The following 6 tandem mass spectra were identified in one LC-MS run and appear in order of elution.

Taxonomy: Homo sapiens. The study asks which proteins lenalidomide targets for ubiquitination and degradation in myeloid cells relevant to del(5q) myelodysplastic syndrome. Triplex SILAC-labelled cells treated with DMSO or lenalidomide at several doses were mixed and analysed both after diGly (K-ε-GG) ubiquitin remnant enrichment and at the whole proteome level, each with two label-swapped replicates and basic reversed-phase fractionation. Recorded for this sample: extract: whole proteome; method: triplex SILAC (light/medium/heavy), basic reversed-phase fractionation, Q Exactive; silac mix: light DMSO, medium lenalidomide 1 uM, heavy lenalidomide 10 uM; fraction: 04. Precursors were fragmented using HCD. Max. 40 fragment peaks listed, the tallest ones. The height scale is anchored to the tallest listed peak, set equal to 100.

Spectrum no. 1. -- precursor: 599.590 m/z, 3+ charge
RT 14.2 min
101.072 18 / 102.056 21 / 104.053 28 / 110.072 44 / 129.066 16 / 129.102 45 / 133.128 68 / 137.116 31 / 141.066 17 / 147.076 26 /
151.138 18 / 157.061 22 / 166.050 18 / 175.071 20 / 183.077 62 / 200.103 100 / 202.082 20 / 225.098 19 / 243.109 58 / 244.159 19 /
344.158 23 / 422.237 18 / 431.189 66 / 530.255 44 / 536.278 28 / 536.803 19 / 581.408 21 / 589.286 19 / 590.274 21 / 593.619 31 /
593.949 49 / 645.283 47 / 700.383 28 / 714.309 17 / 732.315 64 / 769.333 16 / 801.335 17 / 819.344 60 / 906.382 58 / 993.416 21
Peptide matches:
- AQTTNSNSSSSSDVSTHS (confident, 99%)
Protein: CLIP-associating protein 1 (CLASP1, Q7Z460)
Protein's organism: Homo sapiens
Marked peaks: 101.072 is imm(Q), 110.072 is imm(H), 147.076 is int SS-28, 157.061 is int SS-18, 175.071 is int SS, 183.077 is b(2)-17, 200.103 is b(2), 202.082 is int NS, 225.098 is y(2)-18, 243.109 is y(2), 344.158 is y(3), 431.189 is y(4), 530.255 is y(5), 645.283 is y(6), 714.309 is y(7)-18, 732.315 is y(7), 801.335 is y(8)-18, 819.344 is y(8), 906.382 is y(9), 993.416 is y(10)

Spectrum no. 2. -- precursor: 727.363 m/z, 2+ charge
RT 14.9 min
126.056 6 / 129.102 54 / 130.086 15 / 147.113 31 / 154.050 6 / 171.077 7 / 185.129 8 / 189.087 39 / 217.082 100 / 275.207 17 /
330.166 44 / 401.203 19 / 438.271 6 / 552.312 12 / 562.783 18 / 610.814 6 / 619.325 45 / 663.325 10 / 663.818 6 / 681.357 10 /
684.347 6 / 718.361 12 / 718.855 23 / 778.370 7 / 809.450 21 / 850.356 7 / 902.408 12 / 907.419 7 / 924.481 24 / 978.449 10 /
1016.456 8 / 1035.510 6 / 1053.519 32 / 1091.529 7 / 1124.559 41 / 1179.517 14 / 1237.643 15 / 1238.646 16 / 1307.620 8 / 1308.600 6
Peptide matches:
- SELAEDKENYKK (confident, 99%)
Protein: Heat shock protein HSP 90-beta (HSP90AB1, P08238)
Protein's organism: Homo sapiens
Marked peaks: 129.102 is y(1)-18, 130.086 is y(1)-17, 147.113 is y(1), 185.129 is int LA, 189.087 is a(2), 217.082 is b(2), 275.207 is y(2), 330.166 is b(3), 401.203 is b(4), 438.271 is y(3), 552.312 is y(4), 562.783 is y(9)(2+), 610.814 is y(10)-17(2+), 619.325 is y(10)(2+), 681.357 is y(5), 718.361 is precursor-18(2+), 718.855 is precursor-17(2+), 809.450 is y(6), 902.408 is b(8), 924.481 is y(7), 1016.456 is b(9), 1035.510 is y(8)-18, 1053.519 is y(8), 1124.559 is y(9), 1179.517 is b(10), 1237.643 is y(10), 1238.646 is y(10)+i, 1307.620 is b(11)

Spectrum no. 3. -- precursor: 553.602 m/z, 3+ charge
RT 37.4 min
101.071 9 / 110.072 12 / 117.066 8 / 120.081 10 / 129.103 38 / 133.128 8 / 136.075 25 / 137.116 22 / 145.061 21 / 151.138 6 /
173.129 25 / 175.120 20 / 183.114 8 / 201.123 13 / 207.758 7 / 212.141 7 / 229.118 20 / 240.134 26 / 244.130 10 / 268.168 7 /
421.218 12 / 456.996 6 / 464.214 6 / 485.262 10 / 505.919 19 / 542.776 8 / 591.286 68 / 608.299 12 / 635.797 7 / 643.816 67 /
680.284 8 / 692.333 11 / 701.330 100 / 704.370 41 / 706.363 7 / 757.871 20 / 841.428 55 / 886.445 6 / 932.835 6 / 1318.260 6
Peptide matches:
- GSLDAMDKHLSSQNR (confident, 99%)
Protein: Inosine-5'-monophosphate dehydrogenase 2 (IMPDH2, P12268)
Protein's organism: Homo sapiens
Marked peaks: 101.071 is imm(Q), 110.072 is imm(H), 117.066 is a(2), 145.061 is b(2), 173.129 is int SL-28, 175.120 is y(1), 183.114 is int SL-18, 201.123 is int SL, 229.118 is int LD, 240.134 is b(3)-18, 244.130 is int DK, 421.218 is y(7)(2+), 485.262 is y(8)(2+), 542.776 is y(9)(2+), 591.286 is y(5), 608.299 is y(10)(2+), 643.816 is y(11)(2+), 692.333 is y(12)-18(2+), 701.330 is y(12)(2+), 704.370 is y(6), 757.871 is y(13)(2+), 841.428 is y(7)

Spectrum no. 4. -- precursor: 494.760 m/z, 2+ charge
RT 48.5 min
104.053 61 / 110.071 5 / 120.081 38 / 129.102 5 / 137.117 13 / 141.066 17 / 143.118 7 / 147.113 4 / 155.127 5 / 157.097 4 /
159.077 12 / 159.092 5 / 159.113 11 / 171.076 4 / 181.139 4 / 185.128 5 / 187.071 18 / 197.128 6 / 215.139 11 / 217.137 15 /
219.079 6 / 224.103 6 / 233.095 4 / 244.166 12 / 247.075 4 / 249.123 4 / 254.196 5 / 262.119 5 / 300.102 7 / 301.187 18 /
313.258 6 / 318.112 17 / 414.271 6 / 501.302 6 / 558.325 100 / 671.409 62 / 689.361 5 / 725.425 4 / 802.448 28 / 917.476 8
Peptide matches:
- ADMLGSLGPK (confident, 99%)
Protein: Rho guanine nucleotide exchange factor 1 (ARHGEF1, Q92888)
Protein's organism: Homo sapiens
Marked peaks: 104.053 is imm(M), 129.102 is y(1)-18, 147.113 is y(1), 159.077 is a(2), 187.071 is b(2), 219.079 is int DM-28, 244.166 is y(2), 247.075 is int DM, 300.102 is b(3)-18, 301.187 is y(3), 318.112 is b(3), 414.271 is y(4), 501.302 is y(5), 558.325 is y(6), 671.409 is y(7), 802.448 is y(8), 917.476 is y(9)

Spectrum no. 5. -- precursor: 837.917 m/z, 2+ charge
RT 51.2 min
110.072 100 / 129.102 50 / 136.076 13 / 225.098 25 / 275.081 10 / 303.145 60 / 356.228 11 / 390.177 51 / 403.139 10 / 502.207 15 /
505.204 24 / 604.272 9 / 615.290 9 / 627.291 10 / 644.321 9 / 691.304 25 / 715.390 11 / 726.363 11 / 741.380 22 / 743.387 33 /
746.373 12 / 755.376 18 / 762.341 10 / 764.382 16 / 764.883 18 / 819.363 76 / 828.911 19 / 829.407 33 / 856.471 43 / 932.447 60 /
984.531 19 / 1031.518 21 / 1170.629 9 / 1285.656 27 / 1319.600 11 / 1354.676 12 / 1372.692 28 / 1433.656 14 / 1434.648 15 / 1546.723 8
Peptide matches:
- KLNC(cam)QVIGASVDSHF (confident, 99%)
Protein: Peroxiredoxin-1 (PRDX1, Q06830)
Protein's organism: Homo sapiens
Marked peaks: 110.072 is imm(H), 225.098 is int SH, 275.081 is int NC(cam), 303.145 is y(2), 356.228 is b(3), 390.177 is y(3), 403.139 is int NC(cam)Q, 502.207 is int NC(cam)QV, 505.204 is y(4), 604.272 is y(5), 627.291 is b(5)-17, 644.321 is b(5), 691.304 is y(6), 715.390 is a(6), 726.363 is b(6)-17, 743.387 is b(6), 746.373 is b(14)-18(2+), 755.376 is b(14)(2+), 762.341 is y(7), 819.363 is y(8), 828.911 is precursor-18(2+), 829.407 is precursor-17(2+), 856.471 is b(7), 932.447 is y(9), 984.531 is b(9), 1031.518 is y(10), 1170.629 is b(11), 1285.656 is b(12), 1319.600 is y(12), 1354.676 is b(13)-18, 1372.692 is b(13), 1433.656 is y(13), 1434.648 is y(13)+i, 1546.723 is y(14)

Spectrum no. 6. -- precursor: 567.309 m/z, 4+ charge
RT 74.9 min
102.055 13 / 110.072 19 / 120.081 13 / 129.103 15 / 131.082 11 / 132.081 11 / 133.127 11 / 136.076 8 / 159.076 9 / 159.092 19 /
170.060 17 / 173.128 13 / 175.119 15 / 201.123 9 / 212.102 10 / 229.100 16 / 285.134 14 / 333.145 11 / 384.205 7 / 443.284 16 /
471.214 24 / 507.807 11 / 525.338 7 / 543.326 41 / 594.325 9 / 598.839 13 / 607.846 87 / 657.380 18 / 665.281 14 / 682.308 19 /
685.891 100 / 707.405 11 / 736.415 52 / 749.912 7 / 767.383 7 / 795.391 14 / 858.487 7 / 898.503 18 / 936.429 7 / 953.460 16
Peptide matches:
- WFHPNITGVEAENLLLTRGV (fairly confident, 90%)
Protein: Tyrosine-protein phosphatase non-receptor type 11 (PTPN11, Q06124)
Protein's organism: Homo sapiens
Marked peaks: 102.055 is imm(E), 110.072 is imm(H), 120.081 is imm(F), 131.082 is int TG-28, 159.076 is int TG, 159.092 is imm(W), 212.102 is int PN, 333.145 is b(5)-17(2+), 443.284 is y(8)(2+), 471.214 is b(3), 507.807 is y(9)(2+), 543.326 is y(10)(2+), 598.839 is y(11)-18(2+), 607.846 is y(11)(2+), 657.380 is y(12)(2+), 665.281 is b(5)-17, 682.308 is b(5), 685.891 is y(13)(2+), 736.415 is y(14)(2+), 795.391 is b(6), 898.503 is y(17)(2+), 936.429 is b(8)-17, 953.460 is b(8)